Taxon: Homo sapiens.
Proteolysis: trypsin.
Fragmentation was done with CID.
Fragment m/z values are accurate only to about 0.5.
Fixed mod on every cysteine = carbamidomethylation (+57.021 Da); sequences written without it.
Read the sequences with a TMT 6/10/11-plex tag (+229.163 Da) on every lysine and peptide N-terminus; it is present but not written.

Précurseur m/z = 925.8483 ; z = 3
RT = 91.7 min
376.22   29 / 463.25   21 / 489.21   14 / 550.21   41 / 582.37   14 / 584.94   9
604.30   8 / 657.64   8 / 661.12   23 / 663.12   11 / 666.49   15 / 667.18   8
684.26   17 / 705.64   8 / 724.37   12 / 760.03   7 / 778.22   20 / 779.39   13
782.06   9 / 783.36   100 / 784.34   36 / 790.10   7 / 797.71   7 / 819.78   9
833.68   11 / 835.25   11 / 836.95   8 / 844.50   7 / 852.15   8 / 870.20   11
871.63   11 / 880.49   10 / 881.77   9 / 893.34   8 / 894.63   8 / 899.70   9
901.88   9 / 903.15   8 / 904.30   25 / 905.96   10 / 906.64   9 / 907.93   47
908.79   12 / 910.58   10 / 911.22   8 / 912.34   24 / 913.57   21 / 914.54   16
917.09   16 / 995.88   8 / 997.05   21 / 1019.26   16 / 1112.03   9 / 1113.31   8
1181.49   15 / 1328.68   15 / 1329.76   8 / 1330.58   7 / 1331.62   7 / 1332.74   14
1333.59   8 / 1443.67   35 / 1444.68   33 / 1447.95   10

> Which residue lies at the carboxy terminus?
That is lysine (K).

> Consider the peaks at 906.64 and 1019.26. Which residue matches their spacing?
The distance between the peaks is 112.62, which fits the residue mass of leucine or isoleucine (L/I), 113.08.

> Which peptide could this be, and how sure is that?
ANGIVVPSTIFDPSELQDLSSK - 0.99

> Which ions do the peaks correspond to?
b6 at 783.36; y3 at 550.21; b6 M+1 at 784.34; b12 at 1443.67; b12 M+1 at 1444.68; y1 at 376.22; y16(2+) at 997.05; y2 at 463.25; y5 at 778.22; b5 at 684.26; y7 at 1019.26; b10 at 1181.49; b11 at 1328.68; y10 at 1332.74; y5 M+1 at 779.39; y11(2+) at 724.37; y4 at 663.12; b7 at 880.49; y6 at 906.64; b11 M+1 at 1329.76; y10 M+1 at 1333.59; y12(2+) at 797.71

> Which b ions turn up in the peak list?
b5, b6, b7, b10, b11 and b12.

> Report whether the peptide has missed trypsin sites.
Zero missed sites.

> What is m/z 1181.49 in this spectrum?
Ion: b10. m/z: 1181.49. Corresponds to the first 10 residues (ANGIVVPSTI), charge 1+.